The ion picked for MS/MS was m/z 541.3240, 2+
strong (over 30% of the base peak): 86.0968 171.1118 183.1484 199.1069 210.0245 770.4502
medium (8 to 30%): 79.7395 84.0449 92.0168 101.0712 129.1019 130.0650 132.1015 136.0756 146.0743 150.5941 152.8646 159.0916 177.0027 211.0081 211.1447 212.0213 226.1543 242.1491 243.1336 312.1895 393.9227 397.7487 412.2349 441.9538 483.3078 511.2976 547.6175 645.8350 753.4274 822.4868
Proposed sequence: TPLPKWVQL
ID confidence: very strong
Mods: none | Molecular formula: C53H84N12O12 | Precursor mass error: +0.3 ppm | Bonds covered: 4 of 8 | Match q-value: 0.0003 | Measured neutral mass: 1080.633 Da | Order not fixed by the main ion series: T1-P2, P4-V7
Fragment ions: 84.0449 [imm Q-NH3]; 86.0968 [imm L/I]; 101.0712 [imm Q]; 132.1015 [y1]; 159.0916 [imm W]; 171.1118 [a2]; 183.1484 [internal-PL-CO]; 199.1069 [b2]; 211.1447 [internal-PL]; 226.1543 [internal-PK]; 242.1491 [y2-H2O]; 243.1336 [y2-NH3]; 312.1895 [b3]; 412.2349 [internal-PKW]; 511.2976 [internal-PKWV]; 753.4274 [y6-NH3]; 770.4502 [y6]; 822.4868 [b7]

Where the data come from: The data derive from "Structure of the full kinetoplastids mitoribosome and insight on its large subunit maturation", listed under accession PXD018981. Species listed for the study: Leishmania tarentolae and Trypanosoma cruzi cruzi. Proteins were cut into peptides with trypsin. Note that the instrument was Q Exactive.